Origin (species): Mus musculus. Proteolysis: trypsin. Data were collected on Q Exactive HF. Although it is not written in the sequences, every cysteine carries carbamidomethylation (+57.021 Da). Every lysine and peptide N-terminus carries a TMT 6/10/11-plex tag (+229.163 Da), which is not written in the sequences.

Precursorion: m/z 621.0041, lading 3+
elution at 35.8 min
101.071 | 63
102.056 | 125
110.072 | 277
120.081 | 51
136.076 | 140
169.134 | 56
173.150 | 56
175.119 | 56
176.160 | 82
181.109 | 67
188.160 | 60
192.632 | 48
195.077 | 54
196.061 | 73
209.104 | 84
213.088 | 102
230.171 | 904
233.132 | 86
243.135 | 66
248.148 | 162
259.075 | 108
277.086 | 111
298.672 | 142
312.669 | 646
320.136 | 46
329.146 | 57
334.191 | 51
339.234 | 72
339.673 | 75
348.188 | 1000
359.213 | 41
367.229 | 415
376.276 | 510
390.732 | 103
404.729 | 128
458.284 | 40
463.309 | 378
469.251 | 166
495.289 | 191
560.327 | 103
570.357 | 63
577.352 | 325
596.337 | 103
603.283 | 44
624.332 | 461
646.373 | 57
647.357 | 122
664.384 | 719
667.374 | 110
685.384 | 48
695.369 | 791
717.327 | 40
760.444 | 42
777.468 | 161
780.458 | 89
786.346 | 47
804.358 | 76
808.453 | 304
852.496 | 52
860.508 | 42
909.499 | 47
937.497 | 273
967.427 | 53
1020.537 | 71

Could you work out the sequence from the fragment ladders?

The precursor m/z of 621.0041 at charge 3+ translates to a neutral mass of 1859.990 Da.

The y ladder begins at 19.018 (water plus a proton) and is read from the C-terminus:
y1 376.276: +357.258 = K(+229.16)
y2 463.309: +87.033 = S
y3 577.352: +114.043 = N
y4 664.384: +87.032 = S
y5 777.468: +113.084 = L/I
Final y -> MH+: 1083.53 = an unread stretch

From the N-terminus, the b series, with one proton (1.007) as its origin:
b1 367.229: +366.222 = H with the terminal +229.16
b2 495.289: +128.060 = Q
b3 624.332: +129.043 = E
b4 695.369: +71.037 = A
b5 808.453: +113.084 = L/I
b6 937.497: +129.044 = E

Between the cleavages of b 937.497 and y 777.468, by the precursor mass: 147.04 = M(+15.99)

Matched peptide: HQEALEM[Oxidation]ISNSK. Calculated mass: 1859.982 Da. The steps do not tell L from I, so the letters chosen there are not shown by the ladders.

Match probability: 0.99
Marked peaks:
immonium Q: 101.071
immonium E: 102.056
immonium H: 110.072
intact tag: 230.171
int LE: 243.135
b2^2+: 248.148
int EM[Oxidation]-18: 259.075
int EM[Oxidation]: 277.086
b3^2+: 312.669
int QEA: 329.146
a1: 339.234
b4-17^2+: 339.673
b4^2+: 348.188
b1: 367.229
y1: 376.276
b5^2+: 404.729
y2: 463.309
b6^2+: 469.251
b2: 495.289
y3-17: 560.327
y3: 577.352
a3: 596.337
b3: 624.332
y4-18: 646.373
y4-17: 647.357
y4: 664.384
a4: 667.374
b4: 695.369
y5-17: 760.444
y5: 777.468
a5: 780.458
b5: 808.453
y6-64: 860.508
a6: 909.499
b6: 937.497
b7-64: 1020.537